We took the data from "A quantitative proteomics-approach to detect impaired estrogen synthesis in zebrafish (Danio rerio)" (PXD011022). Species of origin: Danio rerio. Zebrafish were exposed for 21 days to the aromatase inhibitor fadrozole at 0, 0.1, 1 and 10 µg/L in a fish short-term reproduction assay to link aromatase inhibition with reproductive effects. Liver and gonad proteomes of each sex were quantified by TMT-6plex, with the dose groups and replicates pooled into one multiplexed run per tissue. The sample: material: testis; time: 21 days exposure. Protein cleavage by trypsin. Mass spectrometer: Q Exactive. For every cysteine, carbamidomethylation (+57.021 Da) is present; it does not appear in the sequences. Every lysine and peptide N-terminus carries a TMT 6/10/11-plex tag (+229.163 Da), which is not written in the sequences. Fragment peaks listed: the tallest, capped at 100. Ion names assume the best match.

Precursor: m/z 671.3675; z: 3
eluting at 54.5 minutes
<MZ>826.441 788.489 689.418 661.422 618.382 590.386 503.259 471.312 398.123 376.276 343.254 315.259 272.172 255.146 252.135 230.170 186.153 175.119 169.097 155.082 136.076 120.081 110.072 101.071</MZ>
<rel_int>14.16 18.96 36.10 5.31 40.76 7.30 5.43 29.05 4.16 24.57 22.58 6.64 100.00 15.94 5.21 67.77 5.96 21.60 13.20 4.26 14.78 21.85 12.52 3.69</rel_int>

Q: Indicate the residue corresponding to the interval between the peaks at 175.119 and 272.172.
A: Measured gap 97.053 versus residue mass 97.053: a match to proline (P).

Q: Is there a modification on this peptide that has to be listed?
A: No modification to report.

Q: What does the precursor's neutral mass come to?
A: Taking the proton mass 1.00728 off the m/z and then multiplying by 3 gives 2011.081 Da.

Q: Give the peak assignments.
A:
mz,ion
175.119,y1 +R
272.172,y2 +P
826.441,y7
343.254,b1 +I
471.312,b2 +Q
618.382,b3 +F
689.418,b4 +A
788.489,b5 +V
255.146,y2-NH3
315.259,a1
590.386,a3
661.422,a4
169.097,int. PA
101.071,immonium Q
120.081,immonium F
230.170,cleaved tag

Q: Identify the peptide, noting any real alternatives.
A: IQFAVPATEPTQLDPR - 0.99

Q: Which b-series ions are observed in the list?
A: b1, b2, b3, b4 and b5.

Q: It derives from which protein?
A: Protein phosphatase 1 regulatory subunit 1B (ppp1r1b, E7F7T1), residues 19 to 34.

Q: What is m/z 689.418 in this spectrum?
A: m/z: 689.418 | Ion: b4 | Description: the first 4 residues (IQFA), charge 1+